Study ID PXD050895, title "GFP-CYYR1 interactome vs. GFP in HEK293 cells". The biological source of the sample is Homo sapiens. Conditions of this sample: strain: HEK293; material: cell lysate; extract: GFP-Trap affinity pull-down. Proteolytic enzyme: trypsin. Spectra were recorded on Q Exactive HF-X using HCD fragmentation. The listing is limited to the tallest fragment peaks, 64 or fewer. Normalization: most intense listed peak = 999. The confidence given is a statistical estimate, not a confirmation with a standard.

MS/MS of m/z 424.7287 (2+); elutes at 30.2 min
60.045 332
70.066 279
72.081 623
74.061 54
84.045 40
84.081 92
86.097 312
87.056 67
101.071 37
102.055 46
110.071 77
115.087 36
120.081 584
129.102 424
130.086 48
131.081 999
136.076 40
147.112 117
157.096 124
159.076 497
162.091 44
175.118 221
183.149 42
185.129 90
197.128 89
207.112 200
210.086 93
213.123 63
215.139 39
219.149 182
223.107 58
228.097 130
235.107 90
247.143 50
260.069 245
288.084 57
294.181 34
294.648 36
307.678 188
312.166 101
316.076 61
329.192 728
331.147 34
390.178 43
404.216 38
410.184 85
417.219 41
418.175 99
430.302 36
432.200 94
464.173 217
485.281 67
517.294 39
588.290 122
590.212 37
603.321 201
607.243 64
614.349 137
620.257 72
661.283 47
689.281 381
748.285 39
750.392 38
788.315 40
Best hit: FSPIQEK 90%
Mods: none
Elemental formula: C39H61N9O12
Calculated mass: 847.4440 Da
Protein: Mitotic checkpoint serine/threonine-protein kinase BUB1 (BUB1, O43683)
Neutral mass: 847.443 Da
Annotation:
60.045 332 imm(S)
70.066 279 imm(P)
72.081 623 none
74.061 54 none
84.045 40 imm(E-H2O)
84.081 92 imm(K-NH3)
86.097 312 imm(L/I)
87.056 67 none
101.071 37 imm(Q)
102.055 46 imm(E)
110.071 77 none
115.087 36 none
120.081 584 imm(F)
129.102 424 y1-H2O
130.086 48 y1-NH3
131.081 999 none
136.076 40 none
147.112 117 y1
157.096 124 none
159.076 497 none
162.091 44 none
175.118 221 none
183.149 42 none
185.129 90 none
197.128 89 none
207.112 200 a2
210.086 93 none
213.123 63 none
215.139 39 none
219.149 182 none
223.107 58 none
228.097 130 none
235.107 90 b2
247.143 50 none
260.069 245 none
288.084 57 none
294.181 34 none
294.648 36 none
307.678 188 y5²⁺
312.166 101 none
316.076 61 none
329.192 728 none
331.147 34 none
390.178 43 none
404.216 38 y3
410.184 85 none
417.219 41 none
418.175 99 none
430.302 36 none
432.200 94 none
464.173 217 none
485.281 67 none
517.294 39 y4
588.290 122 none
590.212 37 none
603.321 201 none
607.243 64 none
614.349 137 y5
620.257 72 none
661.283 47 none
689.281 381 none
748.285 39 none
750.392 38 none
788.315 40 none